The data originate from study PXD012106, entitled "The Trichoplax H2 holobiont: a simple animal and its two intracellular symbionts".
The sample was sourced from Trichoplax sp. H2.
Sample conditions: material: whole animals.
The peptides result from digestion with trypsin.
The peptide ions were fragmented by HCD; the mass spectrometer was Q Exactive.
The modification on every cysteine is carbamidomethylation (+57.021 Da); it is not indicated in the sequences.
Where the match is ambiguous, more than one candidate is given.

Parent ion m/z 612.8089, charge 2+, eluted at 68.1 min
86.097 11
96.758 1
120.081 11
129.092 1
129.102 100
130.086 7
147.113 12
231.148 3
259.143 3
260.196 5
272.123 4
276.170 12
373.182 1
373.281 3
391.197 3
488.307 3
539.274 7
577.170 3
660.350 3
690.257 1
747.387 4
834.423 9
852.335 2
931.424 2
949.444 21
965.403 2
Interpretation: FKDSSGDDIIK (99%)
Elemental formula: C53H85N13O20; Precursor error: -0.1 ppm; Matched intensity: 92%; Bonds covered: 9 of 10; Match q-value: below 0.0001; Neutral mass: 1223.603 Da
Interpreted peaks: 147.11 y1+ +K, 260.20 y2+ +I, 373.28 y3+ +I, 488.31 y4+ +D, 660.35 y6+ +GD, 747.39 y7+ +S, 834.42 y8+ +S, 949.44 y9+ +D, 539.27 y10++ +K, 276.17 b2+ +FK, 391.20 b3+ +D, 852.34 b8+, 129.10 y1-H2O+, 130.09 y1-NH3+, 259.14 b2-NH3+, 373.18 b3-H2O+, 86.10 imm L/I, 120.08 imm F